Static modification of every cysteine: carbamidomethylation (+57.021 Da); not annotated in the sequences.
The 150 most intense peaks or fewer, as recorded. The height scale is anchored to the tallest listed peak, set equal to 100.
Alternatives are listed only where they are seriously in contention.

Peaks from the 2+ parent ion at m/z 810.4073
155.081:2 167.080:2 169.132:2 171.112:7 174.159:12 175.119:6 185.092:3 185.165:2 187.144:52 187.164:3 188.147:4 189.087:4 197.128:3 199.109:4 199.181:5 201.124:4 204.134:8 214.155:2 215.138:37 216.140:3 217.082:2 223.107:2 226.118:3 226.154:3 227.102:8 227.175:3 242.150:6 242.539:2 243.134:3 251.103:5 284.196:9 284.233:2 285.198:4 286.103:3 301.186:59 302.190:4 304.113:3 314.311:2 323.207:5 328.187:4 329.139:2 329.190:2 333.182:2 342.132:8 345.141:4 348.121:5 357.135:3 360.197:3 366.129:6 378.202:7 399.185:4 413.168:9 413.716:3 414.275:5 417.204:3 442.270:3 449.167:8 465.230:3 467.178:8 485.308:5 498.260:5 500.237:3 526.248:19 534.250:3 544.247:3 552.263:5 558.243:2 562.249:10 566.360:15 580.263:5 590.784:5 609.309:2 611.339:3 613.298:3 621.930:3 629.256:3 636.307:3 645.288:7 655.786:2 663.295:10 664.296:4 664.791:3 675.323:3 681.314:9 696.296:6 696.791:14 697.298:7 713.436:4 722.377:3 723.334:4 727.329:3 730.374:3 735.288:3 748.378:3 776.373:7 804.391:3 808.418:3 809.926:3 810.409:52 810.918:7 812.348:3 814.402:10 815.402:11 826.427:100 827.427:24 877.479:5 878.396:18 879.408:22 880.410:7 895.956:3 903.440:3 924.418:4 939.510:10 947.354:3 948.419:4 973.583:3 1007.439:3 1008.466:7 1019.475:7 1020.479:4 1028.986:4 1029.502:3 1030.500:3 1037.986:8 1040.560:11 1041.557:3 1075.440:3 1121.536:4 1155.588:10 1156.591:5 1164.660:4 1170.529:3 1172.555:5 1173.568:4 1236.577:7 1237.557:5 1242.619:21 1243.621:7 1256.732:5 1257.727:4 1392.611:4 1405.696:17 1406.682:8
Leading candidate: TLYSDTIPEDALPGK (confidence 0.99)
Mods: none; Matched intensity: 58%; Bond coverage: 10 of 14; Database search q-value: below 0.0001; Neutral mass: 1618.800 Da; Order not fixed by the main ion series: T1-L2, P8-D10, G14-K15
Explained peaks: 155.081 PG internal, 187.144 a2, 188.147 a2 iso1, 189.087 DT-28 internal, 197.128 b2-18, 199.109 PE-28 internal, 204.134 y2, 215.138 b2, 216.140 b2 iso1, 217.082 DT internal, 223.107 YS-28 internal, 227.102 PE internal, 251.103 YS internal, 286.103 SDT-18 internal, 301.186 y3, 302.190 y3 iso1, 304.113 SDT internal, 342.132 PED internal, 348.121 YSD-18 internal, 366.129 YSD internal, 378.202 b3, 413.168 PEDA internal, 413.716 y8^2, 414.275 y4, 465.230 b4, 467.178 YSDT internal, 485.308 y5, 526.248 PEDAL internal, 552.263 a5, 562.249 b5-18, 580.263 b5, 613.298 y12-17^2, 663.295 b6-18, 664.296 b6-18 iso1, 681.314 b6, 776.373 b7-18, 808.418 y8-18, 810.409 precursor^2, 810.918 precursor^2 iso1, 826.427 y8, 827.427 y8 iso1, 939.510 y9, 1040.560 y10, 1041.557 y10 iso1, 1155.588 y11, 1156.591 y11 iso1, 1242.619 y12, 1243.621 y12 iso1, 1405.696 y13

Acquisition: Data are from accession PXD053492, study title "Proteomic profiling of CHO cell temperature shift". The biological source of the sample is Cricetulus griseus. Conditions of this sample: strain: CHO-K1 (monoclonal antibody producing); material: cells; medium: SFM-II; treatment: temperature shift to 31 °C. Digestion: trypsin. Instrument: Orbitrap Eclipse (fragmentation by HCD).